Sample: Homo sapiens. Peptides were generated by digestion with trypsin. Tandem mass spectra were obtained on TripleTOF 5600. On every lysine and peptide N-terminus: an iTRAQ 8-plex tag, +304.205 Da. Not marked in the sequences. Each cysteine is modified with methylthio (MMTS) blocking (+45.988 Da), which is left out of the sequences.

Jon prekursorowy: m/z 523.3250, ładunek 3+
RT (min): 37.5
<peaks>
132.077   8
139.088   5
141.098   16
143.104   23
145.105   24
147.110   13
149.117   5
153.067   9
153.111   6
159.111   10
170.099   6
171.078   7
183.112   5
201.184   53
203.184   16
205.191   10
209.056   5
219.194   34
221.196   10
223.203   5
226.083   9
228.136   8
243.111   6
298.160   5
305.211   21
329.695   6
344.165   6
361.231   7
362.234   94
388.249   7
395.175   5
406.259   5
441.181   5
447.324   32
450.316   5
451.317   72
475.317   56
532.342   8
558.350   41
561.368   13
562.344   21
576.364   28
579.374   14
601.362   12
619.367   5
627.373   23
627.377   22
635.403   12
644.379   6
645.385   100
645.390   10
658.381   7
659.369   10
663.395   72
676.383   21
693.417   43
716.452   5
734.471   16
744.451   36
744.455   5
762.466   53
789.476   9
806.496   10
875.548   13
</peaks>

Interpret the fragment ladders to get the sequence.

At charge 3+, a precursor m/z of 523.3250 gives a neutral mass of 1566.953 Da.

Beginning at water plus a proton (19.018), read the y ions from the C-terminus:
y1 451.317: +432.299 = K(+304.21)
y2 579.374: +128.057 = Q
y3 693.417: +114.043 = N
y4 806.496: +113.079 = L/I
Intact peptide (MH+) less the final y ion: 761.46 = a gap that this step does not resolve

b ladder, starting at 1.007 for a proton, read from the N-terminus:
b1 362.234: +361.227 = G with the terminal +304.21
b2 475.317: +113.083 = L/I
b3 576.364: +101.047 = T
b4 663.395: +87.031 = S
b5 762.466: +99.071 = V
b6 875.548: +113.082 = L/I
Difference between MH+ less water and the last b ion: 674.40 = a gap that this step does not resolve

GLTSVINQK matches; calculated mass 1566.955 Da. Telling L from I takes more than these masses.

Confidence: 99%
Ions assigned: {"int IN": 228.136, "intact tag": 305.211, "b1": 362.234, "a2": 447.324, "y1": 451.317, "b2": 475.317, "b3-H2O": 558.350, "y2-H2O": 561.368, "y2-NH3": 562.344, "b3": 576.364, "y2": 579.374, "a4": 635.403, "b4-H2O": 645.385, "b4": 663.395, "y3": 693.417, "a5": 734.471, "b5-H2O": 744.455, "b5": 762.466, "y4-NH3": 789.476, "y4": 806.496, "b6": 875.548}